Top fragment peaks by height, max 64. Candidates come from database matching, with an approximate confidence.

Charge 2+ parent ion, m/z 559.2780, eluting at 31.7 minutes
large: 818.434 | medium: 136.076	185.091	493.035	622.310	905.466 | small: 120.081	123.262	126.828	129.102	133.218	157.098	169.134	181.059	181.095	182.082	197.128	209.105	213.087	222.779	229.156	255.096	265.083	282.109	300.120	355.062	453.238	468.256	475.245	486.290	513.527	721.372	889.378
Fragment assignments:
mz,ion
182.082,y1
475.245,y3
622.310,y4
721.372,y5
818.434,y6
905.466,y7
453.238,y7²⁺
213.087,b2
300.120,b3
282.109,b3-H2O
185.091,a2
169.134,internal-PV-CO
197.128,internal-PV
120.081,Imm-F
136.076,Imm-Y
Peptide matches:
  DPSPVFHRY (prob. 0.99)
Cleavages seen: 6 of 8; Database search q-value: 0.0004; Protein: tRNA (carboxymethyluridine(34)-5-O)-methyltransferase ALKBH8 (ALKBH8, Q96BT7); Species: Homo sapiens; Precursor neutral mass: 1116.541 Da

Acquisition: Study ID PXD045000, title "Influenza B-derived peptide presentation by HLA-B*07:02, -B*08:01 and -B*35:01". Organism of origin: Homo sapiens. Recorded for this sample: strain: C1R.B*35:01; material: B-lymphoblastoid cells; genotype: transfected with HLA-B*35:01; treatment: uninfected; extract: HLA class I peptides immunopurified with W6/32 antibody; fraction: pool 4. No protease was used to prepare these peptides. Instrument for these spectra: Q Exactive.